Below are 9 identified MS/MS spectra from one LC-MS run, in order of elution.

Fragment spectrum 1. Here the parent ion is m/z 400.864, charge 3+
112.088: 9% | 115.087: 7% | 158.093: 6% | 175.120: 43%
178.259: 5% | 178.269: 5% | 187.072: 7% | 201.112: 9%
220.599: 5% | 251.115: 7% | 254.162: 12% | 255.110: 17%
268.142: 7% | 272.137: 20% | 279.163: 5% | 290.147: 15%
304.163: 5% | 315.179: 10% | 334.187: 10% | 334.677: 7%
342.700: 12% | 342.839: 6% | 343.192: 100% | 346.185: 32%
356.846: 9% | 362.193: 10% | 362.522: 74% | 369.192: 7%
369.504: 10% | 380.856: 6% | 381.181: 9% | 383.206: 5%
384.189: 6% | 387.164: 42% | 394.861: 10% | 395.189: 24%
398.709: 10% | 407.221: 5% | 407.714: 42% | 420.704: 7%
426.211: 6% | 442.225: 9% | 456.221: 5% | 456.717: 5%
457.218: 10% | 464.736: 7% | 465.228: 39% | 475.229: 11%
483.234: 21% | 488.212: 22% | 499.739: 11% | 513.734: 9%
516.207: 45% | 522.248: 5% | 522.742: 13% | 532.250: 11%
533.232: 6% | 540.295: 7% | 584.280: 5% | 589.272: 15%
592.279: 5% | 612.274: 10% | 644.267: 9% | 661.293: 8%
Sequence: DRDEQRPER
Assignment confidence: 0.99
Chemical formula: C46H77N19O19
Cleavages seen: 8 of 8
Residues the ladder does not order: none
Identified fragments: 343.192 y5^2+, 362.522 y8^3+, 516.207 b4, 175.120 y1, 407.714 y6^2+, 387.164 b3, 465.228 y7^2+, 395.189 p-NH3^3+, 488.212 a4, 272.137 b2, 255.110 b2-NH3, 334.187 y5-H2O^2+, 398.709 y6-H2O^2+, 394.861 p-H2O^3+, 513.734 b8^2+, 201.112 y3^2+, 112.088 imm R-NH3, 644.267 b5, 334.677 y5-NH3^2+, 540.295 y4-NH3, 384.189 y3-NH3, 158.093 y1-NH3, 304.163 y2, 383.206 y3-H2O, 279.163 y4^2+, 456.717 y7-NH3^2+, 456.221 y7-H2O^2+
Likely interfering peptide: RPNGGEGGEGNR, 3+, precursor 400.52. Ions: 254.162 b2, 346.185 y3, 475.229 y4, 532.250 y5, 589.272 y6

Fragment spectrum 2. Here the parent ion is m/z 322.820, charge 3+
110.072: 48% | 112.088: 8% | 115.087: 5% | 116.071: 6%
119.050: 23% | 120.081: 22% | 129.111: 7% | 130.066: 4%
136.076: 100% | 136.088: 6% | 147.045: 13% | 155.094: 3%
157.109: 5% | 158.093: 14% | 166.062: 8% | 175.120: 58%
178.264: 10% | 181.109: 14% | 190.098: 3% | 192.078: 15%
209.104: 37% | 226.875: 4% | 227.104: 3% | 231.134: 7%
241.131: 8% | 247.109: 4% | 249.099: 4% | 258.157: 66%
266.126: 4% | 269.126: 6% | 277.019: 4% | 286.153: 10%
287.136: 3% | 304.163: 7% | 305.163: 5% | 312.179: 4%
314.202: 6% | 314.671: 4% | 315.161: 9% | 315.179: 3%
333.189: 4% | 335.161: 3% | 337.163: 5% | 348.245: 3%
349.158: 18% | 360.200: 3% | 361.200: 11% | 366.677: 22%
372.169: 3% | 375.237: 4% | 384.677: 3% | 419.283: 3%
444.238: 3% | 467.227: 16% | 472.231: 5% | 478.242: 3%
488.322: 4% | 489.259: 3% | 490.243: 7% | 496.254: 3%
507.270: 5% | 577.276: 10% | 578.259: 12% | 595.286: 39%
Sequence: YAHQYER
Assignment confidence: 0.99
Chemical formula: C43H59N13O13
Cleavages seen: 5 of 6
Residues the ladder does not order: Y1-A2
Identified fragments: 136.076 imm Y, 175.120 y1, 110.072 imm H, 595.286 y4, 209.104 internal AH, 366.677 y5^2+, 467.227 y3, 181.109 internal AH-CO, 158.093 y1-NH3, 578.259 y4-NH3, 577.276 y4-H2O, 286.153 y2-H2O, 112.088 imm R-NH3, 304.163 y2, 337.163 internal AHQ, 157.109 y1-H2O, 266.126 internal HQ, 287.136 y2-NH3, 372.169 b3

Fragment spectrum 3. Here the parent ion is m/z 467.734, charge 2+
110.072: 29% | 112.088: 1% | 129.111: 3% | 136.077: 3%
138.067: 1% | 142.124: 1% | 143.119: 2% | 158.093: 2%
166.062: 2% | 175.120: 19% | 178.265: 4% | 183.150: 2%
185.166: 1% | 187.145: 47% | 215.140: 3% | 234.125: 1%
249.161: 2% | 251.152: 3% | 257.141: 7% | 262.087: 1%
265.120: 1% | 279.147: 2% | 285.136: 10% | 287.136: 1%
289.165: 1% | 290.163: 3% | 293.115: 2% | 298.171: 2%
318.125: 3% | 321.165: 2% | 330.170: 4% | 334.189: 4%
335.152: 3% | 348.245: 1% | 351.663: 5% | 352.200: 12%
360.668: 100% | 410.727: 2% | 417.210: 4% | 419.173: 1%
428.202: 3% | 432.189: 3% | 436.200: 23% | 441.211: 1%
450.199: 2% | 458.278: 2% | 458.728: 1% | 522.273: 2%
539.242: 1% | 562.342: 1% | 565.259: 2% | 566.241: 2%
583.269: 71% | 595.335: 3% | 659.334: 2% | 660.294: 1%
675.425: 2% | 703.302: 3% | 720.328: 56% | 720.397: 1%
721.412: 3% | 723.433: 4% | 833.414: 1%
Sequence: TIHFTC[+57.0215]R
Assignment confidence: 0.99
Chemical formula: C40H63N13O11S
Cleavages seen: 6 of 6
Residues the ladder does not order: none
Identified fragments: 360.668 y5^2+, 583.269 y4, 720.328 y5, 187.145 a2, 110.072 imm H, 436.200 y3, 175.120 y1, 352.200 b3, 285.136 internal HF, 257.141 internal HF-CO, 351.663 y5-H2O^2+, 334.189 b3-H2O, 417.210 y6^2+, 215.140 b2, 251.152 internal IH, 703.302 y5-NH3, 318.125 y2-NH3, 335.152 y2, 158.093 y1-NH3, 565.259 y4-H2O, 566.241 y4-NH3, 458.728 p-H2O^2+, 419.173 y3-NH3, 262.087 internal TC[+57.0215], 112.088 imm R-NH3, 833.414 y6

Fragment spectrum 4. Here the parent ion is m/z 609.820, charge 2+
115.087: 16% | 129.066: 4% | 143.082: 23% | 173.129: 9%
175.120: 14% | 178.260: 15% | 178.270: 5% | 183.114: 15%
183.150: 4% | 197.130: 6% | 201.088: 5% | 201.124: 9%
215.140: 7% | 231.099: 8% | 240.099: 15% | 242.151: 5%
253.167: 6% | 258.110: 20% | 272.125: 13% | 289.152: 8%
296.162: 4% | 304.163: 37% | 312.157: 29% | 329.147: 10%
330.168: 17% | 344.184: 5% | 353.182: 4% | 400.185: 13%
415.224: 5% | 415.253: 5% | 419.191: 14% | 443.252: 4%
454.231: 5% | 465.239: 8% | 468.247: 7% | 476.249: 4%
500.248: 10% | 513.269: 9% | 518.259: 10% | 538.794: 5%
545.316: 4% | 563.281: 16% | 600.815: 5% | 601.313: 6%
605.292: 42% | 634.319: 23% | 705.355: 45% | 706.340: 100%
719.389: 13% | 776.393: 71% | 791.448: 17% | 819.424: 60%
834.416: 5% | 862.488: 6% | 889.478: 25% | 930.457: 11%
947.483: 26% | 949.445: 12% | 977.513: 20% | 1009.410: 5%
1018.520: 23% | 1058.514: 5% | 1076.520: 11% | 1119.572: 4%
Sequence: VTEIAAASETAR
Assignment confidence: 0.99
Chemical formula: C50H87N15O20
Cleavages seen: 9 of 11
Residues the ladder does not order: E9-A11
Identified fragments: 776.393 y8, 705.355 y7, 312.157 b3-H2O, 889.478 y9, 1018.520 y10, 634.319 y6, 330.168 b3, 563.281 y5, 183.114 b2-H2O, 175.120 y1, 201.124 b2, 173.129 a2, 601.313 p-NH3^2+, 600.815 p-H2O^2+, 415.224 internal TEIA, 344.184 internal TEI, 476.249 y4, 1119.572 y11, 443.252 b4, 353.182 y7^2+
Likely interfering peptide: AAEQLTSVDER, 2+, precursor 609.80. Ions: 143.082 b2, 272.125 b3, 304.163 y2, 400.185 b4, 419.191 y3, 513.269 b5, 518.259 y4, 605.292 y5, 706.340 y6, 819.424 y7, 947.483 y8, 1076.520 y9

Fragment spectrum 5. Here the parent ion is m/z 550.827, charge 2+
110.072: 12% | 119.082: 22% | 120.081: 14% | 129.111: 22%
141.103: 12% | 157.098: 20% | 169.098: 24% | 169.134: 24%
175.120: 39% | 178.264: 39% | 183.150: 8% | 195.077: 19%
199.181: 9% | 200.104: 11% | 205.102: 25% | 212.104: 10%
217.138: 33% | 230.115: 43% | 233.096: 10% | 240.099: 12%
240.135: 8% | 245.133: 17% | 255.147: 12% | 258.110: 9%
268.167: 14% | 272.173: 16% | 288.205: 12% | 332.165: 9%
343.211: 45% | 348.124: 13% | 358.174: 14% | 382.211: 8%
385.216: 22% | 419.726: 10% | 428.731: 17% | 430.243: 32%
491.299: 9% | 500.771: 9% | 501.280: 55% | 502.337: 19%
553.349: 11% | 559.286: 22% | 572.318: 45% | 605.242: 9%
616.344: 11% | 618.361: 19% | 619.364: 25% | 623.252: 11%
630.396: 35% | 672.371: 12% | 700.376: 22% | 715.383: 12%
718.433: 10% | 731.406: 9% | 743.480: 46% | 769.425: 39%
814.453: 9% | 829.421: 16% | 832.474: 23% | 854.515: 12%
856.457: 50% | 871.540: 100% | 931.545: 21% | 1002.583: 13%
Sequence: TQQLQTLLR
Assignment confidence: 0.99
Chemical formula: C47H85N15O15
Cleavages seen: 6 of 8
Residues the ladder does not order: T1-Q2, T6-L7
Identified fragments: 871.540 y7, 743.480 y6, 230.115 b2, 175.120 y1, 630.396 y5, 502.337 y4, 358.174 b3, 288.205 y2, 854.515 y7-NH3, 212.104 b2-H2O, 491.299 y8-H2O^2+

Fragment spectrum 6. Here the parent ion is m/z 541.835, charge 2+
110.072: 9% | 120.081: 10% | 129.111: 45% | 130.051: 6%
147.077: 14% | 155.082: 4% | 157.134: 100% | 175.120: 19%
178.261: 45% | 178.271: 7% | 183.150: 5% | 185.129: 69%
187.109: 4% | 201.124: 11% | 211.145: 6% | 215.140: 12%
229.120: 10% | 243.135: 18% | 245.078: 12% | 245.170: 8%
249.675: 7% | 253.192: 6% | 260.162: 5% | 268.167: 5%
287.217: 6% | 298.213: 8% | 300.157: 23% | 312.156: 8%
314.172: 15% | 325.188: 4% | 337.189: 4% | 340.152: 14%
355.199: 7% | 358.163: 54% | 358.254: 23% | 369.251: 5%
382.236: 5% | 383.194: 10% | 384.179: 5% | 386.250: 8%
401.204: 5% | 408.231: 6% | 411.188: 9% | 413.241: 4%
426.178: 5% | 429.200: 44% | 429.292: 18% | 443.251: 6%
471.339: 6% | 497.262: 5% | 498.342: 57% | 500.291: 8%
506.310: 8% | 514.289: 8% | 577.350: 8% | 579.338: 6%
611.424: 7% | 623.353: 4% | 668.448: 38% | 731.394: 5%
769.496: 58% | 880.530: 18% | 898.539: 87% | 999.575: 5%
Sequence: AIETGLPLIR
Assignment confidence: 0.99
Chemical formula: C49H87N13O14
Cleavages seen: 6 of 9
Residues the ladder does not order: A1-I2, P7-I9
Identified fragments: 157.134 a2, 898.539 y8, 185.129 b2, 769.496 y7, 498.342 y4, 668.448 y6, 175.120 y1, 243.135 internal IE, 880.530 y8-H2O, 314.172 b3, 215.140 internal IE-CO, 611.424 y5, 211.145 internal LP, 401.204 internal IETG, 183.150 internal LP-CO, 268.167 internal GLP

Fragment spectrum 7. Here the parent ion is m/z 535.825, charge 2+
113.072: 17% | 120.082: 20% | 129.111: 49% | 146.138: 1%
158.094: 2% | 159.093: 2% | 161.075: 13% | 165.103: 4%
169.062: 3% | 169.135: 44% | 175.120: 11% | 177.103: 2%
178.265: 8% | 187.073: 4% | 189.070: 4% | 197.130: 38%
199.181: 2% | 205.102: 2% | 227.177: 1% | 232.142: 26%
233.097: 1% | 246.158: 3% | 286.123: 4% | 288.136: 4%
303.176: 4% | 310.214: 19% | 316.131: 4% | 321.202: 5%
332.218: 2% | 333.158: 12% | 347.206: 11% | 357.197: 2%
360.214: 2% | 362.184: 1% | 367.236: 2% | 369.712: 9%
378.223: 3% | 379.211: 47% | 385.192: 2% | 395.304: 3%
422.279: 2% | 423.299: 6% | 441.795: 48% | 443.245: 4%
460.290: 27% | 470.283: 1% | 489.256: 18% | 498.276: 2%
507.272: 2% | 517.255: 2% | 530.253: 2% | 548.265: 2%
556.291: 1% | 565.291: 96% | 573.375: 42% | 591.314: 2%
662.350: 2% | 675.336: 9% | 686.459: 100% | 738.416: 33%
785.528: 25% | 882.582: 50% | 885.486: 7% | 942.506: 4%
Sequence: GMPVLILTAR
Assignment confidence: 0.99
Chemical formula: C48H87N13O12S
Cleavages seen: 8 of 9
Residues the ladder does not order: G1-M2
Identified fragments: 686.459 y6, 882.582 y8, 441.795 y8^2+, 573.375 y5, 460.290 y4, 785.528 y7, 310.214 internal PVL, 161.075 a2, 347.206 y3, 175.120 y1, 423.299 internal PVLI, 189.070 b2, 286.123 b3, 246.158 y2, 498.276 b5, 385.192 b4, 158.094 y1-NH3, 357.197 a4, 470.283 a5

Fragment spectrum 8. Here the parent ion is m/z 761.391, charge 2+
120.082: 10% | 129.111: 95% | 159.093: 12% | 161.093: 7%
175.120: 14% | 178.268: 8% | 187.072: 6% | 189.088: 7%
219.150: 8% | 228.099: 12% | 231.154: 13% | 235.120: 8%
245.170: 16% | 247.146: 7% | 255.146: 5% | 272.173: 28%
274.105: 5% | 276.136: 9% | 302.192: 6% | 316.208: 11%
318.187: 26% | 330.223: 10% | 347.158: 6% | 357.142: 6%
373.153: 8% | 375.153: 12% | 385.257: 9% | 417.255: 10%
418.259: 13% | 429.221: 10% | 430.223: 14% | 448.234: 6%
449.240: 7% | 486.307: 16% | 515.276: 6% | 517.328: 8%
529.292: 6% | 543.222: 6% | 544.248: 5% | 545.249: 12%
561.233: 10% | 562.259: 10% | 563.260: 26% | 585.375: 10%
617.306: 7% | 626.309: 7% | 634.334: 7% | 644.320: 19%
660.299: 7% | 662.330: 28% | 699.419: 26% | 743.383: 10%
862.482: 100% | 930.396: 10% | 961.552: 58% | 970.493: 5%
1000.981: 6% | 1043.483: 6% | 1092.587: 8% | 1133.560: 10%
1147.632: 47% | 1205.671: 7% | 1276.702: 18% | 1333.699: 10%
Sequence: TSGEWVYNVTLPR
Assignment confidence: 0.99
Chemical formula: C69H104N18O21
Cleavages seen: 10 of 12
Residues the ladder does not order: T1-S2, G3-E4
Identified fragments: 862.482 y7, 961.552 y8, 1147.632 y9, 272.173 y2, 563.260 internal WVYN, 699.419 y6, 486.307 y4, 175.120 y1, 375.153 b4, 159.093 imm W, 228.099 b3-H2O, 1333.699 y11, 585.375 y5, 561.233 b5, 385.257 y3, 373.153 internal GEW, 189.088 b2, 660.299 b6, 161.093 a2, 187.072 internal GE, 543.222 b5-H2O, 357.142 b4-H2O, 347.158 a4, 255.146 y2-NH3, 274.105 internal SGE

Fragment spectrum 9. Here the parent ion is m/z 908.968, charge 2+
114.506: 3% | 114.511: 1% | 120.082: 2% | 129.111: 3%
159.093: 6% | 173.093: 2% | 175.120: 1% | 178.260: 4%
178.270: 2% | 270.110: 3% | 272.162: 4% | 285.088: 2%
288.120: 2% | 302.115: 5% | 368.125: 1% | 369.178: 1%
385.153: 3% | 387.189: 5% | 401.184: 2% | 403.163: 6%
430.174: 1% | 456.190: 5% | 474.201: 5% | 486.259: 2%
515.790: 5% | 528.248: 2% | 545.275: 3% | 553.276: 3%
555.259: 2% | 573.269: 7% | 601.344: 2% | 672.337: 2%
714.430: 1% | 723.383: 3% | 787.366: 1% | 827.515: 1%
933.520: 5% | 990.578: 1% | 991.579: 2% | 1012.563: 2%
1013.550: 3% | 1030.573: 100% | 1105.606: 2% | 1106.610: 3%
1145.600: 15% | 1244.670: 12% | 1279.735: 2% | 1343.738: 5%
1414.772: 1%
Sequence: WDTAVVDPPLGISSFGR
Assignment confidence: 0.99
Chemical formula: C83H125N21O25
Cleavages seen: 10 of 16
Residues the ladder does not order: W1-D2, P9-L10, G11-I12, S13-G16
Identified fragments: 1030.573 y10, 1145.600 y11, 1244.670 y12, 573.269 b5, 159.093 imm W, 403.163 b3, 387.189 internal DTAV, 456.190 b4-H2O, 474.201 b4, 515.790 y10^2+, 302.115 b2, 933.520 y9, 1343.738 y13, 272.162 internal TAV, 545.275 a5, 1013.550 y10-NH3, 385.153 b3-H2O, 553.276 y5, 270.110 internal DTA-H2O, 723.383 y7, 555.259 b5-H2O, 288.120 internal DTA, 1012.563 y10-H2O, 173.093 internal TA, 120.082 imm F, 672.337 b6, 787.366 b7, 1414.772 y14, 175.120 y1

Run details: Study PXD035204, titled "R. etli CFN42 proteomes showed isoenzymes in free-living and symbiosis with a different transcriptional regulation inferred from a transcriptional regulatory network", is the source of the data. Organism(s): Rhizobium etli CFN 42. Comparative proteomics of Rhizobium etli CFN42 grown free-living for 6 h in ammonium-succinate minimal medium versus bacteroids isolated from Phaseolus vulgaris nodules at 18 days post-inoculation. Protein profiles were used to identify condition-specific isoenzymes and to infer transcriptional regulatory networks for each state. Cells lysed in urea/CHAPS, reduced, alkylated with IAA, ethanol-precipitated, lysines chemically acetylated, trypsin-digested, SDC removed; nano-LC-MS/MS on Orbitrap, MaxQuant label-free identification. Experimental condition: strain: CFN42; material: bacteroids from root nodules; setting: symbiosis with Phaseolus vulgaris; time: 18 days post-inoculation. enzyme=trypsin. Fragmentation was carried out by HCD, with LTQ as the instrument.